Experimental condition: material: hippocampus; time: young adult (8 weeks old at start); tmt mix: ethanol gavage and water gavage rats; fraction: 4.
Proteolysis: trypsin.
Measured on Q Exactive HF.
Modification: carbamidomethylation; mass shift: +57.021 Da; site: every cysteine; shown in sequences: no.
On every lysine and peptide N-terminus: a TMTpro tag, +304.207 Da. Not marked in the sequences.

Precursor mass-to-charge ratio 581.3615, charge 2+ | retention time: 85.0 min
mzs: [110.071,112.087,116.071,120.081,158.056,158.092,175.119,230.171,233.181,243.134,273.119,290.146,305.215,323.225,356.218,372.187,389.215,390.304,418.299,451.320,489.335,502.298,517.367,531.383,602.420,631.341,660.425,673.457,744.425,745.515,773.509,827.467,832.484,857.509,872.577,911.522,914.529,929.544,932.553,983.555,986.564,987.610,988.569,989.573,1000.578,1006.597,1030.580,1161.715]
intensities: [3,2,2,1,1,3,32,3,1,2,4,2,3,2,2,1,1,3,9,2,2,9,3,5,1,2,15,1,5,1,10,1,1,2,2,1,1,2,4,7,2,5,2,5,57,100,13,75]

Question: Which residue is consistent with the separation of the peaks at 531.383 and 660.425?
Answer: The residue matching the gap of 129.042 is glutamate (E), residue mass 129.043.

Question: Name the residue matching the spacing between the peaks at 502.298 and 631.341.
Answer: For a gap of 129.043, the match is glutamate (E), with residue mass 129.043.

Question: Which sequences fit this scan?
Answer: LIELVDR
Reliability: near certain

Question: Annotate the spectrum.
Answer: p (1161.715) | y(1) (175.119) | b(3) (660.425) | b(4) (773.509) | b(1) (418.299) | y(4) (502.298) | y(6) (744.425) | b(6) (987.610) | b(2) (531.383) | y(2)-NH3 (273.119) | tag ion (305.215) | a(1) (390.304) | y(1)-NH3 (158.092) | y(5) (631.341) | b(5) (872.577) | Imm-R-NH3 (112.087) | y(2) (290.146) | internal IEL (356.218) | y(3)-NH3 (372.187) | a(4) (745.515) | y(3) (389.215)

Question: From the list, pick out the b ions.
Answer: b1, b2, b3, b4, b5 and b6.

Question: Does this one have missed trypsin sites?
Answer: Missed sites: 0.